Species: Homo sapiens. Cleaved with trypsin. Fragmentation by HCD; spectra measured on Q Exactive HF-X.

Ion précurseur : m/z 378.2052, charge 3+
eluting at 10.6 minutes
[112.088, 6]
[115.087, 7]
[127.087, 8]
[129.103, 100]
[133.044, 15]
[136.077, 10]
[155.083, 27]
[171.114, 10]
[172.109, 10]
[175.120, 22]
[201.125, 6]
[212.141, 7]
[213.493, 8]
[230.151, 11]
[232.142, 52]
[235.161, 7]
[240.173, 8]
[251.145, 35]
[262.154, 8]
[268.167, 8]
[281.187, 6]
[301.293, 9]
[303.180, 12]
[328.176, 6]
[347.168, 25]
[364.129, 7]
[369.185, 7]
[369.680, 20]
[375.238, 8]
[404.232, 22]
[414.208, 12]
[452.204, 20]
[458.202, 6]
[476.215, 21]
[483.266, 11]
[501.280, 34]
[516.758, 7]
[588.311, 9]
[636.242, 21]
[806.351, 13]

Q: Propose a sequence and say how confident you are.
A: {"SKDLTSPTQR": "98%"}

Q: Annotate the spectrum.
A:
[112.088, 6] [immonium R-17]
[115.087, 7] [none]
[127.087, 8] [none]
[129.103, 100] [none]
[133.044, 15] [none]
[136.077, 10] [none]
[155.083, 27] [none]
[171.114, 10] [none]
[172.109, 10] [none]
[175.120, 22] [y1]
[201.125, 6] [none]
[212.141, 7] [none]
[213.493, 8] [none]
[230.151, 11] [none]
[232.142, 52] [none]
[235.161, 7] [none]
[240.173, 8] [none]
[251.145, 35] [y4^2]
[262.154, 8] [none]
[268.167, 8] [none]
[281.187, 6] [none]
[301.293, 9] [none]
[303.180, 12] [y2]
[328.176, 6] [none]
[347.168, 25] [none]
[364.129, 7] [none]
[369.185, 7] [none]
[369.680, 20] [none]
[375.238, 8] [none]
[404.232, 22] [y3]
[414.208, 12] [none]
[452.204, 20] [none]
[458.202, 6] [none]
[476.215, 21] [none]
[483.266, 11] [y4-18]
[501.280, 34] [y4]
[516.758, 7] [none]
[588.311, 9] [y5]
[636.242, 21] [none]
[806.351, 13] [none]

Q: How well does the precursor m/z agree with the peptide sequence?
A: We calculate m/z 378.2034, so the error is +4.7 ppm.